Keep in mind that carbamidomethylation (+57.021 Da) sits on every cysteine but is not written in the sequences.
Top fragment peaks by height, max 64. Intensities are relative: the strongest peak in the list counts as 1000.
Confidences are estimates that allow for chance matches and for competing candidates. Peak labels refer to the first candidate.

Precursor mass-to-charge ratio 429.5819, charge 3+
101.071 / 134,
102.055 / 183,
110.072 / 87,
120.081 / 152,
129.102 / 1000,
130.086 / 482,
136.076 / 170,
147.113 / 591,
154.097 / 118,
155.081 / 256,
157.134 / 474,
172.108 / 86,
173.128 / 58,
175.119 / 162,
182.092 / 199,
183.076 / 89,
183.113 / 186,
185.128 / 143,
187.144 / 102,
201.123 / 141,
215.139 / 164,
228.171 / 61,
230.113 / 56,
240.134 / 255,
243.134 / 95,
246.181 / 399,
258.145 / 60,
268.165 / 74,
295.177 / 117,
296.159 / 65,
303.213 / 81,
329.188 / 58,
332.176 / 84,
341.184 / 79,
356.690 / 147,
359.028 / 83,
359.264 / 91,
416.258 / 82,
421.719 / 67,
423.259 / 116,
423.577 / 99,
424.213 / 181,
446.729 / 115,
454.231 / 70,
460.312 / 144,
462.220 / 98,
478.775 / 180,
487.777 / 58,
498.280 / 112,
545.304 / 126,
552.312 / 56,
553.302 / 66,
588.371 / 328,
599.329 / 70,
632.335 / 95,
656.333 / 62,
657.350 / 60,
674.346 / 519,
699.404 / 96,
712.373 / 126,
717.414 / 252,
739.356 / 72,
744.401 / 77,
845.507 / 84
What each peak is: 147.113 y1 +K, 246.181 y2 +V, 359.264 y3 +I, 460.312 y4 +T, 588.371 y6 +GA, 717.414 y7 +E, 845.507 y8 +K, 423.259 y8++, 487.777 y9++ +E, 129.102 y1-H2O, 130.086 y1-NH3, 228.171 y2-H2O, 699.404 y7-H2O, 478.775 y9-H2O++, 182.092 b2-H2O, 183.076 b2-NH3, 295.177 b3-H2O, 296.159 b3-NH3, 552.312 b5-H2O, 553.302 b5-NH3, 341.184 b6-H2O++, 739.356 b7-NH3, 101.071 a1, 172.108 a2, 423.577 p-H2O+++, 230.113 internal-GAT, 102.055 immonium E
Interpretation: QALEKEGATIVK (0.99)
PTMs: none; Molecular formula: C56H99N15O19; Precursor error: -0.2 ppm; Share of listed intensity explained: 51%; Measured neutral mass: 1285.724 Da

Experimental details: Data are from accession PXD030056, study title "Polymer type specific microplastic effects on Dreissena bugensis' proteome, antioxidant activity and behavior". The sample derives from Dreissena rostriformis bugensis. Experimental condition: material: digestive gland. The protease used was trypsin. Recorded on Q Exactive HF-X.